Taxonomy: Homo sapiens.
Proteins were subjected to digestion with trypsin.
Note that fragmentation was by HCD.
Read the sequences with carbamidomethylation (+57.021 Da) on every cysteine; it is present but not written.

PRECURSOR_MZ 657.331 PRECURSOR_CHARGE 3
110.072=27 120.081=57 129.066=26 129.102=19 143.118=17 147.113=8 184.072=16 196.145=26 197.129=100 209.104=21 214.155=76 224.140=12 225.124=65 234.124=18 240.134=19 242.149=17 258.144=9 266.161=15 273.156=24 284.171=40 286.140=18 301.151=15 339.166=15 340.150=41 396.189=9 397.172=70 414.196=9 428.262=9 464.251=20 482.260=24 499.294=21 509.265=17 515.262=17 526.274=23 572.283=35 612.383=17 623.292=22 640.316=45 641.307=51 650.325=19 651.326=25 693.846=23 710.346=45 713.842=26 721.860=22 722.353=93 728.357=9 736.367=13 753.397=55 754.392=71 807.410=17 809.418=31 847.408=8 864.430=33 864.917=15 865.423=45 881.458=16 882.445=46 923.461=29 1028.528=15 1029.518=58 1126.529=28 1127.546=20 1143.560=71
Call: QIDGIGSGVNFQ(deam)LNNQHK
Match probability: 80%
Competing matches: QIDGIGSGVNFQLN(deam)NQHK 10%
Taxon: Homo sapiens
Interpreted peaks (top candidate):
110.072=27[immonium H] 120.081=57[immonium F] 129.066=26[unassigned] 129.102=19[y1-H2O] 143.118=17[unassigned] 147.113=8[y1] 184.072=16[unassigned] 196.145=26[unassigned] 197.129=100[unassigned] 209.104=21[unassigned] 214.155=76[a2] 224.140=12[b2-H2O] 225.124=65[b2-NH3] 234.124=18[unassigned] 240.134=19[IGS-H2O internal] 242.149=17[b2] 258.144=9[IGS internal] 266.161=15[y2-H2O] 273.156=24[unassigned] 284.171=40[y2] 286.140=18[IDG internal] 301.151=15[GSGV internal] 339.166=15[b3-H2O] 340.150=41[b3-NH3] 396.189=9[b4-H2O] 397.172=70[b4-NH3] 414.196=9[b4] 428.262=9[unassigned] 464.251=20[unassigned] 482.260=24[unassigned] 499.294=21[unassigned] 509.265=17[b5-H2O] 515.262=17[y8 2+] 526.274=23[y4] 572.283=35[y9 2+] 612.383=17[unassigned] 623.292=22[y5-NH3] 640.316=45[y5] 641.307=51[unassigned] 650.325=19[y11 2+] 651.326=25[p-H2O 3+] 693.846=23[y12 2+] 710.346=45[b8-H2O] 713.842=26[y13-NH3 2+] 721.860=22[unassigned] 722.353=93[y13 2+] 728.357=9[b8] 736.367=13[y6-NH3] 753.397=55[y6] 754.392=71[unassigned] 807.410=17[y15 2+] 809.418=31[b9-H2O] 847.408=8[unassigned] 864.430=33[unassigned] 864.917=15[y16 2+] 865.423=45[y7-NH3] 881.458=16[unassigned] 882.445=46[y7] 923.461=29[b10-H2O] 1028.528=15[unassigned] 1029.518=58[y8] 1126.529=28[y9-NH3] 1127.546=20[unassigned] 1143.560=71[y9]